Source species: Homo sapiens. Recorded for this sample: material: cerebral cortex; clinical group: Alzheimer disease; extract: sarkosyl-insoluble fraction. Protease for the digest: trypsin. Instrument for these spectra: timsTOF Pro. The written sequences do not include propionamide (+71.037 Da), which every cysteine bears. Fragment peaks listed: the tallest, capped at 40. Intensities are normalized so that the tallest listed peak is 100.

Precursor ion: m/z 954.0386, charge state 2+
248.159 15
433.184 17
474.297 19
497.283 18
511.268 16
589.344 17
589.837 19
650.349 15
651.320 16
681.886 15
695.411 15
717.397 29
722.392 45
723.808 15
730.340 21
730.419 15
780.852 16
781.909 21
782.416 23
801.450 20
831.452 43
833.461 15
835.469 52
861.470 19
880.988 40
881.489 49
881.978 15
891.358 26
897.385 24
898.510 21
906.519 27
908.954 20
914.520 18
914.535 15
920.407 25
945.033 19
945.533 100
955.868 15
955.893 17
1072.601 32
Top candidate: KGNTALHIASLAGQAEVVK [near certain]
Elemental formula: C83H143N25O26
Monoisotopic mass: 1906.0636 Da
Order taken from the database: K1-G2, N3-H7, G13-Q14
Marked peaks:
945.53 → precursor-NH3++
835.47 → b8
881.49 → y18-NH3++
722.39 → b7
831.45 → b17++
880.99 → b18++
1072.60 → y11
717.40 → b15++
906.52 → b9
782.42 → b16++ 13C
781.91 → b16++
801.45 → y8
861.47 → y17++
945.03 → precursor-H2O++
474.30 → y4
497.28 → b10++
589.34 → b12++
730.42 → y7
681.89 → b14++
914.54 → y9